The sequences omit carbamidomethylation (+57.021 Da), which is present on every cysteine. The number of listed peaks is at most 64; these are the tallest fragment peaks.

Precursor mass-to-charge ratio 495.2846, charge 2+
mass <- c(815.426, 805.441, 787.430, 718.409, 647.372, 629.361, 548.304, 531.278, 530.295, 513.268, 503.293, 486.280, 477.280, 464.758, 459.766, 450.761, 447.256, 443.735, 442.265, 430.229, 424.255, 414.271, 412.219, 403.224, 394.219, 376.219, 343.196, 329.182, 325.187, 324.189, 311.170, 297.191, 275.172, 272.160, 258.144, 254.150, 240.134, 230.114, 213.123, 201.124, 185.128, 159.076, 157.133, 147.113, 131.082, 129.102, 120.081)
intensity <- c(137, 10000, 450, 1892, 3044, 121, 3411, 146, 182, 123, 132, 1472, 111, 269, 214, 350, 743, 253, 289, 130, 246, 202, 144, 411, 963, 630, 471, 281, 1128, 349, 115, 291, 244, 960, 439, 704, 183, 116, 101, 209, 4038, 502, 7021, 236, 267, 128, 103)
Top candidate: ALSAVTATQK
Posterior probability: 0.99
Next best: none
Modified residues: none
Chemical formula: C42H76N12O15
Matched intensity: 95%
Order not fixed by the main ion series: none
Ions assigned:
y1-H2O+	129.102
SA-CO internal	131.082
y1+	147.113
a2+	157.133
SA internal	159.076
b2+	185.128
LS internal	201.124
TQ internal	230.114
b3-H2O+	254.150
y2-NH3+	258.144
b3+	272.160
y2+	275.172
y6++	324.189
b4-H2O+	325.187
b4+	343.196
y3+	376.219
y8-H2O++	394.219
y8++	403.224
a5+	414.271
b5-H2O+	424.255
y4-NH3+	430.229
b5+	442.265
y4+	447.256
y9-H2O++	450.761
y9++	459.766
p-H2O++	486.280
y5-H2O+	530.295
y5-NH3+	531.278
y5+	548.304
y6-H2O+	629.361
y6+	647.372
y7+	718.409
y8-H2O+	787.430
y8+	805.441

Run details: Experimental condition: run type: standard. Fragmentation was done with HCD. The sample consists of synthetic peptides.